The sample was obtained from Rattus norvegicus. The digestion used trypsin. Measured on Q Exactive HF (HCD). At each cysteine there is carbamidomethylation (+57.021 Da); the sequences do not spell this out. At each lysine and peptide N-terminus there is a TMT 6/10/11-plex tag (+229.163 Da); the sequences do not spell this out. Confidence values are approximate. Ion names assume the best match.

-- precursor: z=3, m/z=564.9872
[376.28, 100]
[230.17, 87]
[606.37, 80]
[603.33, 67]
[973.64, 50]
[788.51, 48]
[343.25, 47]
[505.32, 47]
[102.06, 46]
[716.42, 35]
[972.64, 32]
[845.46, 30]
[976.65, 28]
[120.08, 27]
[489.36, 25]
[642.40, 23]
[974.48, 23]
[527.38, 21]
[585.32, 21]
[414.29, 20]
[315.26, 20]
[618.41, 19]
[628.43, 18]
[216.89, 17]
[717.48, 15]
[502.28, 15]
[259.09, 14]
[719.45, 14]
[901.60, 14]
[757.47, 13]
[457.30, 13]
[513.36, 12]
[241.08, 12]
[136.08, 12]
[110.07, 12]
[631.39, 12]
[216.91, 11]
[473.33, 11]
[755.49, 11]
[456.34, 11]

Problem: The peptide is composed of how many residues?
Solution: 12 residues long.

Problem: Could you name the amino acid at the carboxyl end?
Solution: Lysine, i.e. K.

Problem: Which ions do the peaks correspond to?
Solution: 102.06 -> imm(E), 230.17 -> tag ion, 376.28 -> y1, 502.28 -> b4, 505.32 -> y2, 585.32 -> b5-H2O, 603.33 -> b5, 606.37 -> y3, 716.42 -> b6, 719.45 -> y4, 845.46 -> b7

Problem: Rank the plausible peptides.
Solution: SGGATIEELTEK [0.99]

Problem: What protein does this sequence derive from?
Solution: Protein SON (Son, F1MAQ7), residues 2117 to 2128.

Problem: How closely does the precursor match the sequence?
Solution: The computed m/z is 564.9855; the error is therefore +3.0 ppm.

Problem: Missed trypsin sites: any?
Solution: No site was missed.